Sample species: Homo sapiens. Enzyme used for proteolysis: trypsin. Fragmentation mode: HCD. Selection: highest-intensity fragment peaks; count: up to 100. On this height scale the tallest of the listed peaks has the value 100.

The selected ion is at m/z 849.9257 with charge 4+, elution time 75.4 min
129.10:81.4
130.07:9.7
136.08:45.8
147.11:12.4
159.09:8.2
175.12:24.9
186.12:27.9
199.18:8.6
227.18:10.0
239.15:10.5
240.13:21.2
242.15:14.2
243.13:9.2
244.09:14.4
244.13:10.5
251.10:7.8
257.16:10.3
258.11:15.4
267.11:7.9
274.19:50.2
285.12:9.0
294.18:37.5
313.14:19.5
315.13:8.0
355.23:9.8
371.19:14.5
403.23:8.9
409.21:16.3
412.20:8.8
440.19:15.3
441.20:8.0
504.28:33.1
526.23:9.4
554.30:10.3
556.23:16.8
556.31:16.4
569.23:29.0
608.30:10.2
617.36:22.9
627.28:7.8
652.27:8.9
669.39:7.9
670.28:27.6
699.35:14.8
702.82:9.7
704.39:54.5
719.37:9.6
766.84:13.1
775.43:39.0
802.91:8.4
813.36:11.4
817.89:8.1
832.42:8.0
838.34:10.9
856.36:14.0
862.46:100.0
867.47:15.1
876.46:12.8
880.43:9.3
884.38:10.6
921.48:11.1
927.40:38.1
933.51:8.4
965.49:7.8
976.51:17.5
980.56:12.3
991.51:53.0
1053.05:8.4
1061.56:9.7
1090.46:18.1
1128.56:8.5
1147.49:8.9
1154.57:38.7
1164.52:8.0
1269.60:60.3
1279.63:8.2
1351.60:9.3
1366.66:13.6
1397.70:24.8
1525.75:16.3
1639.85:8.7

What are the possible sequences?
{"[Carbamyl]-ASTHETWAYGKEQILLQKDYESASLTEVR": 0.99}

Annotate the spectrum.
* 862.46 = y8
* 1269.60 = y11
* 704.39 = y6
* 991.51 = y9
* 274.19 = y2
* 136.08 = imm. Y
* 775.43 = y7
* 1154.57 = y10
* 927.40 = b8
* 504.28 = y4
* 569.23 = b5
* 186.12 = GK internal
* 670.28 = b6
* 175.12 = y1
* 1397.70 = y12
* 617.36 = y5
* 1090.46 = b9
* 1525.75 = y13
* 258.11 = EQ internal
* 440.19 = b4
* 699.35 = y12++
* 371.19 = EQI internal
* 242.15 = QI internal
* 856.36 = b7
* 766.84 = b13++
* 876.46 = y15++
* 838.34 = b7-H2O
* 244.13 = y4-NH3++
* 257.16 = y2-NH3
* 227.18 = IL internal
* 355.23 = QIL internal
* 702.82 = b12++
* 1061.56 = y18++
* 285.12 = b5++
* 403.23 = y3
* 652.27 = b6-H2O
* 1147.49 = b10
* 412.20 = a4
* 199.18 = IL-CO internal
* 1053.05 = y18-NH3++
* 159.09 = imm. W
* 267.11 = HE internal

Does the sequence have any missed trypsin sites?
Yes, 2: after K11 and K18.